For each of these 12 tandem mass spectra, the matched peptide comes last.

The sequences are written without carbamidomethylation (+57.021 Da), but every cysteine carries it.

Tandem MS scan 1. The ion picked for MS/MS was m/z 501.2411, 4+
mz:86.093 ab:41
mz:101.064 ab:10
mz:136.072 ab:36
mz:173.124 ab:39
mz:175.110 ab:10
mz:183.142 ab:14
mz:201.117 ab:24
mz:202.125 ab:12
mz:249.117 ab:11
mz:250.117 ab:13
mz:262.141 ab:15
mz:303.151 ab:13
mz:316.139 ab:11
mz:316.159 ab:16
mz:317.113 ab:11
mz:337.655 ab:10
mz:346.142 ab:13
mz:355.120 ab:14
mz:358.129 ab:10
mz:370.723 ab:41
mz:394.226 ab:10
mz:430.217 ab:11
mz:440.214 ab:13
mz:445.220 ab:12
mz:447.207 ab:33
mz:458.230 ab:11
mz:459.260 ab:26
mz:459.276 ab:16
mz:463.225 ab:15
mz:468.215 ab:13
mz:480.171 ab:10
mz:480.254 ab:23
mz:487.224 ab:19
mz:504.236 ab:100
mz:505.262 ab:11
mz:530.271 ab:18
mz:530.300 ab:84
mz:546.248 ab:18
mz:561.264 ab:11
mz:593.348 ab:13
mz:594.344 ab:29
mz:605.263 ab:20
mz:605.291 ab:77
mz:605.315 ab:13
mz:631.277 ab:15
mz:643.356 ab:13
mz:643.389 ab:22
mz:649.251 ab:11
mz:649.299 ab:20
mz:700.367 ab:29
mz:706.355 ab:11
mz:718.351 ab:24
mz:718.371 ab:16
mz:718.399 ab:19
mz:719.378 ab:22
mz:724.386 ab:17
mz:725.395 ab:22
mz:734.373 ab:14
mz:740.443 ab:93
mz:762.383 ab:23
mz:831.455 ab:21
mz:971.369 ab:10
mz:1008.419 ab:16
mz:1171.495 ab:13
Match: TVDFTQDSNYLLTGGQDK, 0.90
Matched intensity: 27%
Protein's organism: Homo sapiens
Fragment matches:
- y2, 262.141
- y5, 504.236
- y6, 605.291
- y6++, 303.151
- y7, 718.371
- y8, 831.455
- b4, 463.225
- b9, 1008.419
- b10, 1171.495
- y5-NH3, 487.224
- y7-H2O, 700.367
- b5-H2O, 546.248
- internal DSN, 317.113
- internal DSNY, 480.171

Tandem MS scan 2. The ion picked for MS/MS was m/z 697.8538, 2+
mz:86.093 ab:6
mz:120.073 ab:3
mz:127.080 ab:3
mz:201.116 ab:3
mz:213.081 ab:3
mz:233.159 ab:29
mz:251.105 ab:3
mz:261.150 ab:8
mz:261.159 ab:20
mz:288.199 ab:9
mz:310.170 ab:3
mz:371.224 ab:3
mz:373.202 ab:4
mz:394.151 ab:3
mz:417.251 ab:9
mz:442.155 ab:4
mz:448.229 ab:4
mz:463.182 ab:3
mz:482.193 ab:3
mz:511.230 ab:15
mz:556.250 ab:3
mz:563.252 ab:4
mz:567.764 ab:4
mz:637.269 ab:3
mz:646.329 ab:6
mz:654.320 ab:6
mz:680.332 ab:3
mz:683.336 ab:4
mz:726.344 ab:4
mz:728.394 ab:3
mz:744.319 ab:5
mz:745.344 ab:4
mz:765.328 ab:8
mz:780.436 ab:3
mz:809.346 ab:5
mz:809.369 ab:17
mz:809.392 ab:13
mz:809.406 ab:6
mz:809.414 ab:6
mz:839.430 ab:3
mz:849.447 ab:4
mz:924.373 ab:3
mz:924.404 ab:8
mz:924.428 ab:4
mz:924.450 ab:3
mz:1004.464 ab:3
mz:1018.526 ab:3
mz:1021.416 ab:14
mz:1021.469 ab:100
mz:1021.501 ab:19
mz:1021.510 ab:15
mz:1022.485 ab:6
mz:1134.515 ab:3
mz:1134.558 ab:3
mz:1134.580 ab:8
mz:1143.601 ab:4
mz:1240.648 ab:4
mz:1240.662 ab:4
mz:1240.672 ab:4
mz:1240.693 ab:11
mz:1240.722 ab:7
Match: FLIPDYNDEIR, 0.99
Matched intensity: 39%
Protein's organism: Homo sapiens
Fragment matches:
- y2, 288.199
- y3, 417.251
- y6, 809.369
- y7, 924.404
- y8, 1021.469
- y8++, 511.230
- y9, 1134.558
- y9++, 567.764
- b2, 261.159

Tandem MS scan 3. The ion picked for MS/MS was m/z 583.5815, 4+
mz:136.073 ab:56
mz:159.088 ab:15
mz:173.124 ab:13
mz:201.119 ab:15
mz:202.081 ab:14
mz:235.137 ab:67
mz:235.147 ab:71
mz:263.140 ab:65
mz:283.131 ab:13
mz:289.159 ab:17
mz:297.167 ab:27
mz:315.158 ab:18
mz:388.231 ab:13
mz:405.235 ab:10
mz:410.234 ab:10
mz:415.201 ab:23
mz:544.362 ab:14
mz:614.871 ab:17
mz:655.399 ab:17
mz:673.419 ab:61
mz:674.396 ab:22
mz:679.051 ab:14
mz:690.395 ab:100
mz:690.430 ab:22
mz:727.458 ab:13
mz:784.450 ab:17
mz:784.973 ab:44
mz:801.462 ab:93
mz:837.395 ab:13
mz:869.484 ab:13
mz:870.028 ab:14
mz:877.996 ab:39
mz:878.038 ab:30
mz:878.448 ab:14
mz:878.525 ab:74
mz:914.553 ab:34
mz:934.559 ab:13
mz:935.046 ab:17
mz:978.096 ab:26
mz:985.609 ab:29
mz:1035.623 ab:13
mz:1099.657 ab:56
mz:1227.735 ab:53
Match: YVNSIWDLLKNAIQEIQRK, 0.99
Matched intensity: 57%
Protein's organism: Homo sapiens
Fragment matches:
- y4, 544.362
- y5, 673.419
- y6, 801.462
- y7, 914.553
- y8, 985.609
- y10, 1227.735
- y12++, 727.458
- y13++, 784.973
- y14++, 877.996
- y15++, 934.559
- y17+++, 690.395
- b2, 263.140
- y5-H2O, 655.399
- y6-NH3, 784.450
- y14-NH3++, 869.484
- a2, 235.147
- internal IWD, 415.201
- imm Y, 136.073

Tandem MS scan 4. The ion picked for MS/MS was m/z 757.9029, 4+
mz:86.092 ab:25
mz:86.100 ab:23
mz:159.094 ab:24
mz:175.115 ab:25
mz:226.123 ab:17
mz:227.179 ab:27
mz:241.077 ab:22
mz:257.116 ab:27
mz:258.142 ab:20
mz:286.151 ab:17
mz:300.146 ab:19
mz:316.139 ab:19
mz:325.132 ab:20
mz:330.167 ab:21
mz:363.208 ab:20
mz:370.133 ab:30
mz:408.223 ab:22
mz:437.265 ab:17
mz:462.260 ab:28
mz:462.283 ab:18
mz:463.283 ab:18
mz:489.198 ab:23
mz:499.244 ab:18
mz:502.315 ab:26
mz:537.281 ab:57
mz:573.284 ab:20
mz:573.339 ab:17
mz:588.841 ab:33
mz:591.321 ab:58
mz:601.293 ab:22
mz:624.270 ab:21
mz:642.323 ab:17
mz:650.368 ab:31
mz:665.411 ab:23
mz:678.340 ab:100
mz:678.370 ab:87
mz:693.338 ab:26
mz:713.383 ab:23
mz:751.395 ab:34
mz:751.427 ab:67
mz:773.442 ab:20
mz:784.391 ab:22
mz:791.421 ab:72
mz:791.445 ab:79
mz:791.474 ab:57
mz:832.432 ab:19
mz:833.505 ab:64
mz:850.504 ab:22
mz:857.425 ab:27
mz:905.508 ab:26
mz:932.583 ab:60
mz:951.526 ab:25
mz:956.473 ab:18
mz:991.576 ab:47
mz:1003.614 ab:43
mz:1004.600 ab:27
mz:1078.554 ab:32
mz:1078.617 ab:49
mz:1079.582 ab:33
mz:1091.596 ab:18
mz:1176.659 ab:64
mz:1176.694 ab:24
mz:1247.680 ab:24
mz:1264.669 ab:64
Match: SDVDALQQVVEEAVGQALPGATVTLTGGFR, 0.90
Matched intensity: 14%
Protein's organism: Homo sapiens
Fragment matches:
- y5, 537.281
- y6, 650.368
- y7, 751.395
- y9, 951.526
- y11, 1079.582
- y12, 1176.659
- b6, 601.293
- b9, 956.473

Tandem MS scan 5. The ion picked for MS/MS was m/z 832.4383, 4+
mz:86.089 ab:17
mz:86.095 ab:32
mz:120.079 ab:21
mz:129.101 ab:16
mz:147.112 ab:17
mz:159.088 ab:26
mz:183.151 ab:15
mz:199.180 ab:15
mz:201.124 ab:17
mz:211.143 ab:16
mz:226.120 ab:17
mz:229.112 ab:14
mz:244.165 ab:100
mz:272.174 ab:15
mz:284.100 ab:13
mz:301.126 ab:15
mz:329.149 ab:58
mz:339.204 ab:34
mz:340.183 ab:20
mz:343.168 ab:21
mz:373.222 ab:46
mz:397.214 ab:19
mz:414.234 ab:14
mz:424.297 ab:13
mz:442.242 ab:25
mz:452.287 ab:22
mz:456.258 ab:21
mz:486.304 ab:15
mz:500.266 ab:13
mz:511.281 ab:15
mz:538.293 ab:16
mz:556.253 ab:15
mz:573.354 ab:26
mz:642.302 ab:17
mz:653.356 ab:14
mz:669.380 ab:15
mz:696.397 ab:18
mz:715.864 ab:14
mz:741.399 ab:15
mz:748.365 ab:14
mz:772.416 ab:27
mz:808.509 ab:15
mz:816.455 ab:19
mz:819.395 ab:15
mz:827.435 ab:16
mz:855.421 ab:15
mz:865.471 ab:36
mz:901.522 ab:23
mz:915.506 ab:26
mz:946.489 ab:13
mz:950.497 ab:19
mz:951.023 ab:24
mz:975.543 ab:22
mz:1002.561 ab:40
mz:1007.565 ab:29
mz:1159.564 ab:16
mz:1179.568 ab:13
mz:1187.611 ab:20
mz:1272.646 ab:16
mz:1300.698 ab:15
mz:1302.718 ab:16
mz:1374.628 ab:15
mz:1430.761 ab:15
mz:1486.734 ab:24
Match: VNDLLWNADSSVLAVWLEDLQREESSIPK, 0.90
Matched intensity: 24%
Protein's organism: Homo sapiens
Fragment matches:
- y1, 147.112
- y2, 244.165
- y12++, 715.864
- y13++, 772.416
- y16++, 950.497
- b3, 329.149
- b6, 741.399
- b7, 855.421
- y1-H2O, 129.101
- b5-NH3, 538.293
- imm L/I, 86.095

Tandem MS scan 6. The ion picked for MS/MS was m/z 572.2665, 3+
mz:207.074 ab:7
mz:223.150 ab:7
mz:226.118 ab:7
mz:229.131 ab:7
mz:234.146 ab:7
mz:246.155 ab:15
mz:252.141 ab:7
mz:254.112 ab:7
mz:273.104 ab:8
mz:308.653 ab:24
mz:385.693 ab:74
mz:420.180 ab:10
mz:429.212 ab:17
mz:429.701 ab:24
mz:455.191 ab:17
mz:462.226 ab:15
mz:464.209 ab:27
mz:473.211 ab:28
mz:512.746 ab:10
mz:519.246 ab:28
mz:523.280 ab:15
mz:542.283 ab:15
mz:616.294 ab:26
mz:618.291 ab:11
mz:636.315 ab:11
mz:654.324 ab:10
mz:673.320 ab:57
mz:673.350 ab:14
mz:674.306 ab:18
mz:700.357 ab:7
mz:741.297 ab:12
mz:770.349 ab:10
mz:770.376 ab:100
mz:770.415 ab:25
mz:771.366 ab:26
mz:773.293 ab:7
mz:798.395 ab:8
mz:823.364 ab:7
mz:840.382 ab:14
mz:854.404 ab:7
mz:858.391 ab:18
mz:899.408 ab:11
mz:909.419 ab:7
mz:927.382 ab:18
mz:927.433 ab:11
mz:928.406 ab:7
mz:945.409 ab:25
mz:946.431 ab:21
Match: GPHHLDNSSPGPGSEAR, 0.99
Matched intensity: 66%
Protein's organism: Homo sapiens
Fragment matches:
- y2, 246.155
- y4, 462.226
- y5, 519.246
- y6, 616.294
- y6++, 308.653
- y7, 673.320
- y8, 770.376
- y8++, 385.693
- y9++, 429.212
- b5, 542.283
- b7, 771.366
- b8, 858.391
- b8++, 429.701
- b9, 945.409
- b9++, 473.211
- y2-NH3, 229.131
- y10-NH3, 927.433
- b8-H2O, 840.382
- b9-NH3, 928.406
- b9-H2O++, 464.209
- b13-H2O++, 618.291

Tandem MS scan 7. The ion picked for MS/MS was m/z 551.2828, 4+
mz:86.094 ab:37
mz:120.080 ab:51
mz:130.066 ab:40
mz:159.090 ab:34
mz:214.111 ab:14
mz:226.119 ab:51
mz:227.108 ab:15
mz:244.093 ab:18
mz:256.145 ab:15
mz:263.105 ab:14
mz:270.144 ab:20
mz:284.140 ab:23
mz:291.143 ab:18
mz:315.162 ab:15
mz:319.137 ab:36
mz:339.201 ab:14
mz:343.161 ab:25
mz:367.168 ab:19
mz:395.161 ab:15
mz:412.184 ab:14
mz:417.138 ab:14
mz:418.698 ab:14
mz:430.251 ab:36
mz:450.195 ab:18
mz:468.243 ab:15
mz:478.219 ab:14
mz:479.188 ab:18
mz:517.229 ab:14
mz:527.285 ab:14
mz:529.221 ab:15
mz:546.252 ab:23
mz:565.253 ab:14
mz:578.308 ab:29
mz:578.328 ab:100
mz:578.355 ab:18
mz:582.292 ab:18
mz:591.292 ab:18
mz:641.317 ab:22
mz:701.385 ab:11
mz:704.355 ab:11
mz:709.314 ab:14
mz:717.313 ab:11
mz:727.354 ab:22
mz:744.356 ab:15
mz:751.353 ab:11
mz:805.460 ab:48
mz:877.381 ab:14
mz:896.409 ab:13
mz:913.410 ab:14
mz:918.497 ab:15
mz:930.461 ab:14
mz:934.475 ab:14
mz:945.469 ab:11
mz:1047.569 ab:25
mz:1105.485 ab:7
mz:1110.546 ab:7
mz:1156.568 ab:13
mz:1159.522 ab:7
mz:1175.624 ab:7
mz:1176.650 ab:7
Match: VNESSLNWPQLENIGNFIK, 0.90
Matched intensity: 37%
Protein's organism: Homo sapiens
Fragment matches:
- y5, 578.328
- y7, 805.460
- y9, 1047.569
- y10, 1175.624
- b3, 343.161
- b5, 517.229
- b7, 744.356
- b4-H2O, 412.184
- b8-NH3, 913.410
- a3, 315.162
- internal PQL, 339.201
- internal PQLE, 468.243
- internal PQLEN, 582.292
- imm L/I, 86.094
- imm F, 120.080
- imm W, 159.090

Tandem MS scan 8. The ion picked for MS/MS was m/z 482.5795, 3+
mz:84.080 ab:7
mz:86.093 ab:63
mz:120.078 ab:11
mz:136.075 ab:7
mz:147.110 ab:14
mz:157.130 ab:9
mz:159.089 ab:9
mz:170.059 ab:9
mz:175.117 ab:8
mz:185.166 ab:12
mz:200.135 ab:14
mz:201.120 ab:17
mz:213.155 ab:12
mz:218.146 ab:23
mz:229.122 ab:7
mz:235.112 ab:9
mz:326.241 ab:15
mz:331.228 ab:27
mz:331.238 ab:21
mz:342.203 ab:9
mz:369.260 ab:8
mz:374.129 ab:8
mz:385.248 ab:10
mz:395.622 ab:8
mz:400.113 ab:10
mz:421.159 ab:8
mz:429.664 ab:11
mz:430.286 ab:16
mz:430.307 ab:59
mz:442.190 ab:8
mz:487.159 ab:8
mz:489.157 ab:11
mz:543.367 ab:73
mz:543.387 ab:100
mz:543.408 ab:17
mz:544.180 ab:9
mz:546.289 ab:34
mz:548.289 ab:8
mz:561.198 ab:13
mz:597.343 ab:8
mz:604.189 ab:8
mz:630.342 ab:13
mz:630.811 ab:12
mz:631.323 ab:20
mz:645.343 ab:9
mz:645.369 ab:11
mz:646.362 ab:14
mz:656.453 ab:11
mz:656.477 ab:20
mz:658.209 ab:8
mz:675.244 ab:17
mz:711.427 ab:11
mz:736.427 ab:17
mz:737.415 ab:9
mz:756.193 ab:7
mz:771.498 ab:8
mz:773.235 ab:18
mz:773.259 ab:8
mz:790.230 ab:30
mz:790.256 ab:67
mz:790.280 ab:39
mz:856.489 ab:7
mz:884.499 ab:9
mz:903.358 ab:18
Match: WDDSGNDIIVLAK, 0.99
Matched intensity: 39%
Fragment matches:
- y1, 147.110
- y2, 218.146
- y3, 331.238
- y4, 430.307
- y5, 543.387
- y6, 656.477
- y7, 771.498
- y12++, 630.342
- b5, 561.198
- b6, 675.244
- b7, 790.256
- b8, 903.358
- y2-NH3, 201.120
- b6-NH3, 658.209
- b7-NH3, 773.235
- a1, 159.089
- internal DII, 342.203
- imm K-NH3, 84.080

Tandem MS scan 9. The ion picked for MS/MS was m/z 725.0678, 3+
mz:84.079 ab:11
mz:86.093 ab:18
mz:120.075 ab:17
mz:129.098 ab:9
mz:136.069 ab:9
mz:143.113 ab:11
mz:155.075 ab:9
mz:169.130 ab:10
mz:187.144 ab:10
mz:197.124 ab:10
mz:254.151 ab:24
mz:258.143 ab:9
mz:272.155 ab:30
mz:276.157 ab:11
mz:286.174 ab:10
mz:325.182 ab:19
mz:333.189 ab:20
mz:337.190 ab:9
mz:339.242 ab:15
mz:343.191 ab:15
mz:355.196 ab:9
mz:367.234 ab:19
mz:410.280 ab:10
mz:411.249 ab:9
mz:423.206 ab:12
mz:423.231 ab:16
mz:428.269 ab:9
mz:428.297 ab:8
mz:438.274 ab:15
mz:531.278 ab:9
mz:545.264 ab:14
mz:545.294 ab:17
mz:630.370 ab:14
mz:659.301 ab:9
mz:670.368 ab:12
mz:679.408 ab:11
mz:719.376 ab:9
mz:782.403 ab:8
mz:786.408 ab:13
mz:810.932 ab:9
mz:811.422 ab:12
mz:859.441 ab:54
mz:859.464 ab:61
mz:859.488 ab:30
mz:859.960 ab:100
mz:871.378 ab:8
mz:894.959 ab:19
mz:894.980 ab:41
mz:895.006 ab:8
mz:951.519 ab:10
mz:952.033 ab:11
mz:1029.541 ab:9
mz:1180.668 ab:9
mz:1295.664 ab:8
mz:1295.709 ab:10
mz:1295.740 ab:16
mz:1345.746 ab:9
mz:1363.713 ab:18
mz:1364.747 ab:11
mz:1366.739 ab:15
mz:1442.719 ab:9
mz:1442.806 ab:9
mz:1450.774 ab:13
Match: GLTLAPGLSPARPLFGSDFEK, 0.90
Matched intensity: 22%
Protein's organism: Homo sapiens
Fragment matches:
- y2, 276.157
- y3, 423.231
- y12, 1363.713
- y14++, 782.403
- y15++, 810.932
- y16++, 859.441
- y17++, 894.959
- y18++, 951.519
- y2-H2O, 258.143
- b3-H2O, 254.151
- b4-H2O, 367.234
- b5-H2O, 438.274
- parent-NH3+++, 719.376

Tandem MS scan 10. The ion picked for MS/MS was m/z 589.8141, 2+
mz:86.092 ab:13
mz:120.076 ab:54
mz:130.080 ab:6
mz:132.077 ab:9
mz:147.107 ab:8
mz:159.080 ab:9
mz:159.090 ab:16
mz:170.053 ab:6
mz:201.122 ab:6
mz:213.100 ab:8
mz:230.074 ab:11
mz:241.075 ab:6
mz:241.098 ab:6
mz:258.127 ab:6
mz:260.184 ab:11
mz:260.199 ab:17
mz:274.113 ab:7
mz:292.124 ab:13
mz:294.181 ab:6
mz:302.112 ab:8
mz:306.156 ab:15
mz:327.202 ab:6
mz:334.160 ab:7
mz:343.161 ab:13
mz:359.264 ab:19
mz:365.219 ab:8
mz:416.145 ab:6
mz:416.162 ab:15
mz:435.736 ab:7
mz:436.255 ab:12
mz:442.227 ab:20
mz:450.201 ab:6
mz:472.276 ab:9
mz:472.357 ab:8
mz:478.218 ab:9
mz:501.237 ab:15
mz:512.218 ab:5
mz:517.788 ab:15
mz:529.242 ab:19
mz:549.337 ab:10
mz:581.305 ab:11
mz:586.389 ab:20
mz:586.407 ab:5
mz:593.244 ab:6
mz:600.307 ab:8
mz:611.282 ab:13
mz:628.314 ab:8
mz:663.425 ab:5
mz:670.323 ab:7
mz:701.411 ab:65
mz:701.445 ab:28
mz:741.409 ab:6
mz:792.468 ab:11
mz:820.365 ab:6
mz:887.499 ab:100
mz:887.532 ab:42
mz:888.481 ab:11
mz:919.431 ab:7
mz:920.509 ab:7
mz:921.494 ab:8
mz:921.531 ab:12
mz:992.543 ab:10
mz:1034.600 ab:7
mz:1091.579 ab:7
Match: SGFWDNLVLK, 0.99
Matched intensity: 45%
Protein's organism: Homo sapiens
Fragment matches:
- y2, 260.199
- y3, 359.264
- y4, 472.357
- y5, 586.389
- y6, 701.411
- y7, 887.499
- y8++, 517.788
- y9, 1091.579
- b3, 292.124
- b4, 478.218
- b5, 593.244
- b7, 820.365
- b8, 919.431
- y7-NH3++, 435.736
- parent-NH3++, 581.305
- internal NLV, 327.202
- internal DNL, 343.161
- internal DNLV, 442.227
- internal WDNL, 529.242
- imm W, 159.090

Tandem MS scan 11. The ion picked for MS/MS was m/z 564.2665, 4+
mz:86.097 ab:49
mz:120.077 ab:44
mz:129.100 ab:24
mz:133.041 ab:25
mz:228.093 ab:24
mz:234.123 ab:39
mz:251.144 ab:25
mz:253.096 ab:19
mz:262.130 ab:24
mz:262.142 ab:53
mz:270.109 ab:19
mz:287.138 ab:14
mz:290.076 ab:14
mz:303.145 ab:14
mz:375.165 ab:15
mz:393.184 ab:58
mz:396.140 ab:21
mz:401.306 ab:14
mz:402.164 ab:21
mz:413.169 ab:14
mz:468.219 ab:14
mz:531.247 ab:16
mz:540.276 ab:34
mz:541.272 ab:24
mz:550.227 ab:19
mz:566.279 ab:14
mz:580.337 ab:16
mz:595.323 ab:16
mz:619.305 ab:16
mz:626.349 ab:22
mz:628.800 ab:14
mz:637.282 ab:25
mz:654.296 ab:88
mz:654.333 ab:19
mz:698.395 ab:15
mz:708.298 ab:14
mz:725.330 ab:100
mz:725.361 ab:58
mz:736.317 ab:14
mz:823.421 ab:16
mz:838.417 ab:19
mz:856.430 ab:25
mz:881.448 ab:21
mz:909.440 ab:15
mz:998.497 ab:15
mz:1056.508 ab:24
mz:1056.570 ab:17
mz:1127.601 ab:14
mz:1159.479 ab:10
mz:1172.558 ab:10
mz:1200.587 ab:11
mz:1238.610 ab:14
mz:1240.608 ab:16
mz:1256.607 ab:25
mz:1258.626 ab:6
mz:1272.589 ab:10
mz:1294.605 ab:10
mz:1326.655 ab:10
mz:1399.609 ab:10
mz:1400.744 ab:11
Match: GSGTQLFDHIAECLANFMDK, 0.90
Matched intensity: 37%
Protein's organism: Homo sapiens
Fragment matches:
- y2, 262.142
- y3, 393.184
- y5, 654.296
- y6, 725.330
- y7, 838.417
- b10, 1056.508
- b12, 1256.607
- b12++, 628.800
- y3-H2O, 375.165
- y6-NH3, 708.298
- y11-NH3, 1294.605
- b12-H2O, 1238.610
- b13-NH3, 1399.609
- internal GTQ, 287.138
- imm L/I, 86.097

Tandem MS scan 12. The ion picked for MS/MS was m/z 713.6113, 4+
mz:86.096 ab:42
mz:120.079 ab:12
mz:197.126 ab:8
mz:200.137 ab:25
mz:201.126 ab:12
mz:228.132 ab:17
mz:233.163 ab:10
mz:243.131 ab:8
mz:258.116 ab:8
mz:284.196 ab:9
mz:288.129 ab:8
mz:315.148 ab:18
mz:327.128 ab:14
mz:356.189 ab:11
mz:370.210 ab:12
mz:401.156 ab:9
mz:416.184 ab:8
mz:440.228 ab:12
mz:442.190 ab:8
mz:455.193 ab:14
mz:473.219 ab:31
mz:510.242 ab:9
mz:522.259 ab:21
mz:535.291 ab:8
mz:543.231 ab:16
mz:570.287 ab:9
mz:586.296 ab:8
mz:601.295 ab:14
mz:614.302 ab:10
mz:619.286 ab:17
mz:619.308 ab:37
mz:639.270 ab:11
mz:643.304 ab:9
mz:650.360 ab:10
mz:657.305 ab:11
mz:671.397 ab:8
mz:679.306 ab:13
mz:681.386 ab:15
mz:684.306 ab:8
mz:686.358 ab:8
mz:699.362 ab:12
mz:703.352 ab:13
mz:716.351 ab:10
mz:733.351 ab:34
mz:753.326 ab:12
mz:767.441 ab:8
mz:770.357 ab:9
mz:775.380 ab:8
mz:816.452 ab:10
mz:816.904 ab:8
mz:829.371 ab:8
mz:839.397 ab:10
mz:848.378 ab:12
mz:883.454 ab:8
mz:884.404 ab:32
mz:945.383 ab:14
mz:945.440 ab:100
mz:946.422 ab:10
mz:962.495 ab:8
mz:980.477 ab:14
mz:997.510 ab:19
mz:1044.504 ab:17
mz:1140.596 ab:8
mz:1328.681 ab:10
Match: NIQVDEANLLTWQGLIVPDNPPYNK, 0.90
Matched intensity: 28%
Protein's organism: Homo sapiens
Fragment matches:
- y9++, 522.259
- b2, 228.132
- b3, 356.189
- b5, 570.287
- b7, 770.357
- b8, 884.404
- b9, 997.510
- y5-NH3, 601.295
- y7-H2O, 829.371
- b7-NH3, 753.326
- b9-NH3, 980.477
- a2, 200.137
- internal GLI, 284.196
- internal PDN, 327.128
- imm L/I, 86.096

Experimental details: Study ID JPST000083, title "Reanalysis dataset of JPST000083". The analysed material came from Homo sapiens. Proteins were subjected to digestion with trypsin. Instrument used: TripleTOF 5600.